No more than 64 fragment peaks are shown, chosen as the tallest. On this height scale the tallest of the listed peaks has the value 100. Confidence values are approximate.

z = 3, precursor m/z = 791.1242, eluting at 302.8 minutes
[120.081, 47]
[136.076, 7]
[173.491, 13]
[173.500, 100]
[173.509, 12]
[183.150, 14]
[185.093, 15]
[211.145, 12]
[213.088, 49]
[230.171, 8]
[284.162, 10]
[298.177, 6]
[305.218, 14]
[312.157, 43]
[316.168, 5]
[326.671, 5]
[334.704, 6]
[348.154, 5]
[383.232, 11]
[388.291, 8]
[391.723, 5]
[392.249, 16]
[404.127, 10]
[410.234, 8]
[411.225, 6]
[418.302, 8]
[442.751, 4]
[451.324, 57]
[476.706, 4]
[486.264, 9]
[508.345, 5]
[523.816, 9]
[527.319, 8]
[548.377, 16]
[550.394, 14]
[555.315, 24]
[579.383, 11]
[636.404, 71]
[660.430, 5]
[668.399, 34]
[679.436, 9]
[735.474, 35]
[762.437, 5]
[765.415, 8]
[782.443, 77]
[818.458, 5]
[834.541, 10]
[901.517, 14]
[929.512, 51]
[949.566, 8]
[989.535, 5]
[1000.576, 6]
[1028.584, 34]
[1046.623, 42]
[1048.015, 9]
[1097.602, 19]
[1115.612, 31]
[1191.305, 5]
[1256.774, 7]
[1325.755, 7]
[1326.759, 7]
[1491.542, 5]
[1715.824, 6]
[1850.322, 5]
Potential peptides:
#1 (+304.21)-SYLNFVSPLPDVVGQK(+304.21) (secure, 99%)
Modified residues: a TMTpro tag on the N-terminus and a TMTpro tag on K16 | Chemical formula: C98[13C]14H177N21[15N]4O30 | Calculated monoisotopic mass: 2370.3444 Da | Precursor mass error: +2.7 ppm | Bond coverage: 14 of 15 | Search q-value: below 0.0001 | Protein match: Zinc finger protein 281 (Znf281, Q99LI5) | Species: Mus musculus | Precursor neutral mass: 2370.351 Da | Stretches of unproven order: P8-L9
Annotated peaks:
immonium F	120.081
immonium Y	136.076
int. PL-CO	183.150
int. SP	185.093
int. PL	211.145
int. PD	213.088
int. VSP	284.162
int. SPL	298.177
tag ion	305.218
int. PDV	312.157
b1	392.249
int. PDVV	411.225
y1	451.324
y7^2	523.816
a2	527.319
b2	555.315
y2	579.383
y3	636.404
b3	668.399
y4	735.474
b4-NH3	765.415
b4	782.443
y5	834.541
a5	901.517
b5	929.512
y6	949.566
b6	1028.584
y7	1046.623
b7-H2O	1097.602
b7	1115.612
y9	1256.774
b9	1325.755
y10-NH3	1326.759

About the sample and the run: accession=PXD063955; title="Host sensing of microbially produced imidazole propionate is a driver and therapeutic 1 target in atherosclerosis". In terms of species, the sample is from Mus musculus. Protein digestion was performed with trypsin. MS/MS on Orbitrap Fusion, fragmentation by HCD.